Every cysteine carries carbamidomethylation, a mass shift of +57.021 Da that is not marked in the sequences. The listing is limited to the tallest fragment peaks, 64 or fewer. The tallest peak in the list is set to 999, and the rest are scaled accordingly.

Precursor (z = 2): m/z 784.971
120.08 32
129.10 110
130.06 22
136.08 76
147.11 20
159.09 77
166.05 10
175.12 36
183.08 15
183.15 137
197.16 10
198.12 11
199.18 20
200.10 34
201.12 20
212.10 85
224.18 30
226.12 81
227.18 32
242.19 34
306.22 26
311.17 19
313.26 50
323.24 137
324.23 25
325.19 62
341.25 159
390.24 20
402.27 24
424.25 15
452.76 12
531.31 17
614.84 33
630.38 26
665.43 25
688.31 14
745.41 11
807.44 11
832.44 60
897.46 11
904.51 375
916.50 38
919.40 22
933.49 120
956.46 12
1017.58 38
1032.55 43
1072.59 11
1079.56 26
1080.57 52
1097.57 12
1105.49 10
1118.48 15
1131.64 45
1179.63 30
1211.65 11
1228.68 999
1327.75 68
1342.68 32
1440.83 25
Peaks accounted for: 175.12 = y1 +R, 807.44 = y6, 904.51 = y7 +P, 452.76 = y7^2, 1017.58 = y8 +I, 1131.64 = y9 +N, 1228.68 = y10 +P, 614.84 = y10^2, 1327.75 = y11 +V, 1440.83 = y12 +L, 242.19 = b2 +KL, 341.25 = b3 +V, 665.43 = b6 +PNI, 1211.65 = y10-NH3, 224.18 = b2-H2O, 323.24 = b3-H2O, 324.23 = b3-NH3, 313.26 = a3, 199.18 = int. LL-CO, 212.10 = int. PN, 227.18 = int. LL, 311.17 = int. VPN, 325.19 = int. PNI, 424.25 = int. LVPN, 120.08 = immonium F
Call: KLVPNIPFQMLLR (0.99)
Modified residues: none
Formula: C74H125N19O16S
Monoisotopic mass: 1567.9272 Da
Share of listed intensity explained: 65%
Bond coverage: 8 of 12
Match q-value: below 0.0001
Source protein: Pyruvate carboxylase (SMACR_05967, A0A8S8ZUM7)
Residues: 605-617
Species: Sordaria macrospora
Observed mass: 1567.927 Da
Order not fixed by the main ion series: F8-L12

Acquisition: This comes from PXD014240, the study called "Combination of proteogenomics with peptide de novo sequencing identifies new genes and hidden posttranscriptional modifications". Sample origin: Sordaria macrospora. Peptides were produced with trypsin as the protease.